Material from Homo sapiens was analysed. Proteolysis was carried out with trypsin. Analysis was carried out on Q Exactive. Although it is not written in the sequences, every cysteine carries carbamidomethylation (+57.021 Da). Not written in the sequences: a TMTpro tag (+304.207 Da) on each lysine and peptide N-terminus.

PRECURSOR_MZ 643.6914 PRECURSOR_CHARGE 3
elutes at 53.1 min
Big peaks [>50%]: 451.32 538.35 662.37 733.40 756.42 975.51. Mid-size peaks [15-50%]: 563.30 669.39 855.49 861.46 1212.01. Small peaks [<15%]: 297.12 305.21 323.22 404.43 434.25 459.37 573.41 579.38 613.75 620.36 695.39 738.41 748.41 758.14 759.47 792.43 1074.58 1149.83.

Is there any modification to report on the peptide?
The answer is no.

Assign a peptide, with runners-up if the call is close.
EEVAQNVVSMSK [0.99]

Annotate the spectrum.
756.42 is y4, 538.35 is y2, 733.40 is b4, 451.32 is y1, 975.51 is b6, 662.37 is b3, 855.49 is y5, 861.46 is b5, 669.39 is y3, 563.30 is b2, 1074.58 is b7, 305.21 is tag ion, 738.41 is y4-H2O, 748.41 is y11++

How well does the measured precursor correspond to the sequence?
m/z calculated: 643.6917. Resulting error: -0.5 ppm.

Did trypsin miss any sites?
No missed sites.

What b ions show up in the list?
b2, b3, b4, b5, b6 and b7.